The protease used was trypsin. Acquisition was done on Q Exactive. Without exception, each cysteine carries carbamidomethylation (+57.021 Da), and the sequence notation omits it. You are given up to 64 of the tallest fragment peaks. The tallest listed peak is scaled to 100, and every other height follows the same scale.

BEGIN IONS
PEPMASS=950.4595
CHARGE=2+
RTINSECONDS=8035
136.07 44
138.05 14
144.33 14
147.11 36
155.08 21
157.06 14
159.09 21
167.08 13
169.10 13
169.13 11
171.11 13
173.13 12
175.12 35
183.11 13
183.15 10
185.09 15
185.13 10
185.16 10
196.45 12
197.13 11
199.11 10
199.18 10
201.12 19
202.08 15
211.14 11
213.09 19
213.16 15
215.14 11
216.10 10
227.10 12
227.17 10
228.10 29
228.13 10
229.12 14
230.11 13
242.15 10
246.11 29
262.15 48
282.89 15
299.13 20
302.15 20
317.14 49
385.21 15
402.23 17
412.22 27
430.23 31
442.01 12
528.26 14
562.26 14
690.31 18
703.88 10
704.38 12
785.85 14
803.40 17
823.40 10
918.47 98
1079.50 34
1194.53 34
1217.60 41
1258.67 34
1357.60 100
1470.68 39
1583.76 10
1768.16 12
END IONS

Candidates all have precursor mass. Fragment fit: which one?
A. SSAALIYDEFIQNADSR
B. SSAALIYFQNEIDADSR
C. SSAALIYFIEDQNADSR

A, SSAALIYDEFIQNADSR. Number of matched b and y ions: 13 for A, 9 for B and 11 for C.

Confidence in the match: 99%
Fragment matches: y1 (175.12) | y2 (262.15) | y5 (562.26) | y6 (690.31) | y7 (803.40) | y9 (1079.50) | y10 (1194.53) | y11 (1357.60) | y12 (1470.68) | y13 (1583.76) | b3 (246.11) | b4 (317.14) | b5 (430.23) | b2-18 (157.06) | b3-18 (228.10) | b4-18 (299.13) | b5-18 (412.22) | a5 (402.23) | int. AL (185.13) | int. LI-28 (199.18) | int. LI (227.17) | int. SAA (230.11) | int. IQ (242.15) | immonium Y (136.07)